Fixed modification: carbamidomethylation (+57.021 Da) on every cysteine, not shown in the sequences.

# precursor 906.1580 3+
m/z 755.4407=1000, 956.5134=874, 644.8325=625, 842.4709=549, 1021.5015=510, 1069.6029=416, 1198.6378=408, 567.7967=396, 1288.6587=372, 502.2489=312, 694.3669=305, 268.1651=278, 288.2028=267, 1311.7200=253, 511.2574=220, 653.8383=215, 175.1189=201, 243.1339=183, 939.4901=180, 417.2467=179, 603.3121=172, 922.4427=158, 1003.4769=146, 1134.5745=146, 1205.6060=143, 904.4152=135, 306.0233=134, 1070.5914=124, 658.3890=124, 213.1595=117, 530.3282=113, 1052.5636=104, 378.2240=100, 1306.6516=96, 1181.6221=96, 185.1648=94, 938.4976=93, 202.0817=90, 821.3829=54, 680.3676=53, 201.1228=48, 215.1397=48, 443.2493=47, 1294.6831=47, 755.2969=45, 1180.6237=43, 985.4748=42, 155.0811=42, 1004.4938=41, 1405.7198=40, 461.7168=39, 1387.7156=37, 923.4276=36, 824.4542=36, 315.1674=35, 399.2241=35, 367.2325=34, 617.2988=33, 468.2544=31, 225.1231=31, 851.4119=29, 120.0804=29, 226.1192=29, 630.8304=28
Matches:
* [Acetyl]-KLDSMGFTVLATVLELNSPGAIELR | likely
Observed mass: 2715.452 Da
Annotated peaks:
mz,ion
120.08,imm(F)
155.08,internal-PG
175.12,y1
185.16,internal-VL-CO
201.12,internal-TV
202.08,internal-NS
213.16,internal-VL
215.14,internal-LE-CO
225.12,internal-LE-H2O
226.12,internal-PGA
243.13,internal-LE
288.20,y2
315.17,internal-LNS
378.22,y7++
399.22,b3
417.25,y3
443.25,internal-TVLE
461.72,b8++
468.25,b4-H2O
502.25,b9-H2O++
511.26,b9++
530.33,y4
567.80,b10++
603.31,b11++
617.30,b5
644.83,b12-H2O++
653.84,b12++
658.39,y6
694.37,b13-H2O++
755.44,y7
821.38,b7
824.45,y8-H2O
842.47,y8
904.42,b8-H2O
922.44,b8
938.50,y9-H2O
939.49,y9-NH3
956.51,y9
1003.48,b9-H2O
1021.50,b9
1052.56,y10-NH3
1069.60,y10
1134.57,b10
1180.62,y11-H2O
1181.62,y11-NH3
1198.64,y11
1205.61,b11
1288.66,b12-H2O
1294.68,y12-NH3
1306.65,b12
1311.72,y12
1387.72,b13-H2O
1405.72,b13

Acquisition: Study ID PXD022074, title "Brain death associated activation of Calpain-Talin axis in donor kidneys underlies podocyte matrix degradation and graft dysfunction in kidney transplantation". The biological material was derived from Homo sapiens. Sample conditions: run type: fraction series; material: kidney cortex biopsy, pooled; fraction: gel slice 15. The peptides result from digestion with trypsin. The mass spectrometer used for acquisition was Q Exactive HF.